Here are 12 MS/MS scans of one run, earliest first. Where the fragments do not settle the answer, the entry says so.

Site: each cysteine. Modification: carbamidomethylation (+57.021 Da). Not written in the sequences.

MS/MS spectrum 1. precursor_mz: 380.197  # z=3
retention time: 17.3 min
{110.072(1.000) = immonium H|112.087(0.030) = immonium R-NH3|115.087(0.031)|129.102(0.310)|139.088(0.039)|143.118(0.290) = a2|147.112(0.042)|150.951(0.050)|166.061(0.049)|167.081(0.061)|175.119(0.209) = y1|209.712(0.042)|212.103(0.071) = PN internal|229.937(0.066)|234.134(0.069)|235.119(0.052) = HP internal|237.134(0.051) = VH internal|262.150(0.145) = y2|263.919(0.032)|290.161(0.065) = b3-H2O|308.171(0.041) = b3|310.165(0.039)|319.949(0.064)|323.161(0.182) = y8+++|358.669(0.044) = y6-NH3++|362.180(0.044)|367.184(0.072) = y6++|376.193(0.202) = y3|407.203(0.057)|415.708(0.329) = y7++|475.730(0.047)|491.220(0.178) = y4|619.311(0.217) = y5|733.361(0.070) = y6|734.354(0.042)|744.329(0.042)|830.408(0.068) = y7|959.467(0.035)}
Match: AVHPNKDNSR isolated at M+1
Probability: 0.99

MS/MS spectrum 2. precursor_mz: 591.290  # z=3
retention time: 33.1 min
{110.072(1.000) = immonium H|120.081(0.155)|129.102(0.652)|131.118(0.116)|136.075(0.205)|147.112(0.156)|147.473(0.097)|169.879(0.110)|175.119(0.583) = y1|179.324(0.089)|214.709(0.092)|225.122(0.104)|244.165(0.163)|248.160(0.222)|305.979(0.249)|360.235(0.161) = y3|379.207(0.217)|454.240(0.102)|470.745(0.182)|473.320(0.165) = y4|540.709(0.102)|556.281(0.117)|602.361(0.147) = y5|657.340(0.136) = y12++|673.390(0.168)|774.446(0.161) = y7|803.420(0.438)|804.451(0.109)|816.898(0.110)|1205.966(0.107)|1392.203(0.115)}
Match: DNDIHSEVSTAELGKR isolated at M+1
Probability: 0.60
Other possibilities: DN(+0.98)DIHSEVSTAELGKR (0.30)
A deamidated peptide is hard to tell from a heavier isotope of the unmodified one.

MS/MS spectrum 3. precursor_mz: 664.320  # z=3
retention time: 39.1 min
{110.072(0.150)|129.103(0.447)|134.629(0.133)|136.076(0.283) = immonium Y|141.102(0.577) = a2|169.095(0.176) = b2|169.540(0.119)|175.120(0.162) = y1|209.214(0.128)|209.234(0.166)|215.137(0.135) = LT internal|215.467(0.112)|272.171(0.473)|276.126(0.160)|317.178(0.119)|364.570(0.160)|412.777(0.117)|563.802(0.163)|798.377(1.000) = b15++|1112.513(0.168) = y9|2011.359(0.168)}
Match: APPEPADSLTEACKQYGR isolated at M+1
Probability: 0.60
Other possibilities: none of these (0.40)

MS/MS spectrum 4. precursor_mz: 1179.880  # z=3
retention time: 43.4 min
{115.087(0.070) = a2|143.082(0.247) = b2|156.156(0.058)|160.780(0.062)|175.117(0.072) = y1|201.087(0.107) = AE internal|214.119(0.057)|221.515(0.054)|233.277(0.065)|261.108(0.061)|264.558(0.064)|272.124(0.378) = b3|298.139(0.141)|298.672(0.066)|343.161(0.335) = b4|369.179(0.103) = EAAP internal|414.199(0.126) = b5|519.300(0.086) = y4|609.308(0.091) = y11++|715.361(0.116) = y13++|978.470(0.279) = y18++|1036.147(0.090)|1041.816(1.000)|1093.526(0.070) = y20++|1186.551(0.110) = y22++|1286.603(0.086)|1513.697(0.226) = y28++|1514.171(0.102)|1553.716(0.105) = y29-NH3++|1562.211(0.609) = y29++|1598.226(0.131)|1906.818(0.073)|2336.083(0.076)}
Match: AAEAAPPTQEAQGETEPTEQAPDALEQAADTSRR isolated at M+1
Probability: 0.85
Other possibilities: none of these (0.15)

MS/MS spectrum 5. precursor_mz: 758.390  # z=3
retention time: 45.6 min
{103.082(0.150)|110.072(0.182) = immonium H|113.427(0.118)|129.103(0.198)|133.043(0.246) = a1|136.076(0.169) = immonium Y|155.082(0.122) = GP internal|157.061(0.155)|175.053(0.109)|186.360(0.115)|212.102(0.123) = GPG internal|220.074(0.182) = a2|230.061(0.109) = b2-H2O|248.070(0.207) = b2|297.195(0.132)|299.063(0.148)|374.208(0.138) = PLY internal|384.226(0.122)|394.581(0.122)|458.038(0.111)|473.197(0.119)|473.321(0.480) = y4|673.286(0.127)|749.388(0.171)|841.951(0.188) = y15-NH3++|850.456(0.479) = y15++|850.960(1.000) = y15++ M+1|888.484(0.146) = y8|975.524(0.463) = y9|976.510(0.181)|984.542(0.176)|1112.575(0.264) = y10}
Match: CSGPGLPLYTLHSSVNDKGLR isolated at M+2
Probability: 0.90

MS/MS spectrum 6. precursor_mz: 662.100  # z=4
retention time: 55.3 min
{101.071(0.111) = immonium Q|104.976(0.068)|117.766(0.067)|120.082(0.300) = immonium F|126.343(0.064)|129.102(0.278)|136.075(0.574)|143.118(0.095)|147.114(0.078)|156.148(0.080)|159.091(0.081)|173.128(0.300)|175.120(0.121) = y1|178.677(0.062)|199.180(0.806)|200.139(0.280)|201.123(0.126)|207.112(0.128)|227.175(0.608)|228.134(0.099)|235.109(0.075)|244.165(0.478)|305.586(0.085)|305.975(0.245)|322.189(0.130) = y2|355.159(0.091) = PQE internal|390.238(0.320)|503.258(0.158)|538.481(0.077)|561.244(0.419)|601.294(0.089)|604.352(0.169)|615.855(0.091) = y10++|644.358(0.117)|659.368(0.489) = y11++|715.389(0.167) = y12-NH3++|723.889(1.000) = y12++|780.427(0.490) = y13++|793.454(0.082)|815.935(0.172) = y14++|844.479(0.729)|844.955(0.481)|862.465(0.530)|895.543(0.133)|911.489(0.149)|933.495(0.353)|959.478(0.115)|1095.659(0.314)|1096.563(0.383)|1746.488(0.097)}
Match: SPQESLSDLGAIESLRVPGKEEFR isolated at M+1
Probability: 0.90

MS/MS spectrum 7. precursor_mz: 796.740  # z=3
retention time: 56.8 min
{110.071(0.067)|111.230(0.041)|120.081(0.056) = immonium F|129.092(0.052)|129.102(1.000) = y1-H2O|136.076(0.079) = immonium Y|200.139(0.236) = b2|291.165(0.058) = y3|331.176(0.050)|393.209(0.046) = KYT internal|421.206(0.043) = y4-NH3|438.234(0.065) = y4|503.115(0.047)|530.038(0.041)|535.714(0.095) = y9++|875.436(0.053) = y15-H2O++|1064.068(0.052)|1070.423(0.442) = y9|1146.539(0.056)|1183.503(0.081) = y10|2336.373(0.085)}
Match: AKYTGVLTELKLPCEMDFSGK isolated at M+1
Probability: 0.90

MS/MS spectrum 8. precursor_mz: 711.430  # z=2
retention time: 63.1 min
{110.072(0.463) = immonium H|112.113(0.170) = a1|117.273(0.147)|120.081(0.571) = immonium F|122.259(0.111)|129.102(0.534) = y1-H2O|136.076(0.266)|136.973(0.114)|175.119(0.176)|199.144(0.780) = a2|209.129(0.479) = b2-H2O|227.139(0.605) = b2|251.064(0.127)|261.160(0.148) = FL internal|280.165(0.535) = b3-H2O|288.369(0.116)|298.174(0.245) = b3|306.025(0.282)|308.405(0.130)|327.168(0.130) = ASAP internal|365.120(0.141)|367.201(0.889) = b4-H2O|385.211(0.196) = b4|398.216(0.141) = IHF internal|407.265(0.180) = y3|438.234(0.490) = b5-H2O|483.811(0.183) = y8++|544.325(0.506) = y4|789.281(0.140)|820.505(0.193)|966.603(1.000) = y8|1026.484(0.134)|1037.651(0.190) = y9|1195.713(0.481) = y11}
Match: (+26.02)-LSASAPLVIHFLK
Probability: 0.85
Other possibilities: none of these (0.15)

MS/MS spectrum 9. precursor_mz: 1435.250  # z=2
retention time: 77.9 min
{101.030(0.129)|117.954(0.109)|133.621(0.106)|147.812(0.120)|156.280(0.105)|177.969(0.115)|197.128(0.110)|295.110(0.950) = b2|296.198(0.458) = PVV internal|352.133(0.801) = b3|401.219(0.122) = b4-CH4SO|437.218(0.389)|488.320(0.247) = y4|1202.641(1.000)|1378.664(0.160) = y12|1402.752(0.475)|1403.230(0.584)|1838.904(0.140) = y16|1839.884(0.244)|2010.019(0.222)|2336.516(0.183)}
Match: M(+15.99)FGIPVVVAVNAFKTDTESELDLISR isolated at M+2
Probability: 0.30
Other possibilities: M(+15.99)FGIPVVVAVN(+0.98)AFKTDTESELDLISR isolated at M+1 (0.30); none of these (0.40)
A deamidated peptide is hard to tell from a heavier isotope of the unmodified one.

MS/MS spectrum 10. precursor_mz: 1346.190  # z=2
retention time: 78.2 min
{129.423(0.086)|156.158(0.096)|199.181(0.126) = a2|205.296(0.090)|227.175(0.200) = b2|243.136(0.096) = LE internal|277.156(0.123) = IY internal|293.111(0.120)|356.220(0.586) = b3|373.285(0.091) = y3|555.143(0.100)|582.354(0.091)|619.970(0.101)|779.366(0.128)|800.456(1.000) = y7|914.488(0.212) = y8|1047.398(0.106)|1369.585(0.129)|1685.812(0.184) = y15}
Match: LLEIYEMLGEEEDIVNPSNELIK isolated at M+1
Probability: 0.90

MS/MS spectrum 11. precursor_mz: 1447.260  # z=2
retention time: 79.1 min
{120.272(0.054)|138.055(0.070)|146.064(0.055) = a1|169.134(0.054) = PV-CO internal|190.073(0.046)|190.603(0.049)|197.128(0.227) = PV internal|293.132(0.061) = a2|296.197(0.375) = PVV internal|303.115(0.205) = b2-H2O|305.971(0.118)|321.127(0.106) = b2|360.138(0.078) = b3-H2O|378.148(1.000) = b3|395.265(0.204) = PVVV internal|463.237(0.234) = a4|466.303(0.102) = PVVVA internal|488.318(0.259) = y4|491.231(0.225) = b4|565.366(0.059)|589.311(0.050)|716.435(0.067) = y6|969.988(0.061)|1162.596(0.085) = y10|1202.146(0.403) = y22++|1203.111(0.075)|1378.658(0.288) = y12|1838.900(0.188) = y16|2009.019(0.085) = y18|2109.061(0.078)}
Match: (+42.01)-MFGIPVVVAVNAFKTDTESELDLISR
Probability: 0.35
Other possibilities: none of these (0.65)

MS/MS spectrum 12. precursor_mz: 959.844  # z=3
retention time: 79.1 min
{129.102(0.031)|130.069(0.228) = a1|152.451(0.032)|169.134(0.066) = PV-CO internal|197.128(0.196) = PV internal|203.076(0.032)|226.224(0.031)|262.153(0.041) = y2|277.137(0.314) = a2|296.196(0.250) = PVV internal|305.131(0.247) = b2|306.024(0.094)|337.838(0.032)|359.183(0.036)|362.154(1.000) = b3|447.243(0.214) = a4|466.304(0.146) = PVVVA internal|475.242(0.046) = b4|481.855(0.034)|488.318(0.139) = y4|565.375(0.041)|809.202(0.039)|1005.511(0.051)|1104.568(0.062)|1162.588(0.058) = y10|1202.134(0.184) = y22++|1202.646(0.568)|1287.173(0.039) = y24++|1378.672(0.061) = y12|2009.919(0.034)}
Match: (+26.02)-MFGIPVVVAVNAFKTDTESELDLISR
Probability: 0.35
Other possibilities: none of these (0.65)

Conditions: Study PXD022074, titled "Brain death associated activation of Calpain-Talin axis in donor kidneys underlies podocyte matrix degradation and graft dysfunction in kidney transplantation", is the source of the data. Material from Homo sapiens was analysed. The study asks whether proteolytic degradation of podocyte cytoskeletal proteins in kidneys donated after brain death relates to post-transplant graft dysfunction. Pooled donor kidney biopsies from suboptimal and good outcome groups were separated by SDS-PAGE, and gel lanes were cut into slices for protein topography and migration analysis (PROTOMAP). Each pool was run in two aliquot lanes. Recorded for this sample: run type: fraction series; material: kidney cortex biopsy, pooled; fraction: gel slice 07. The protease here was trypsin. MS instrument: Q Exactive HF.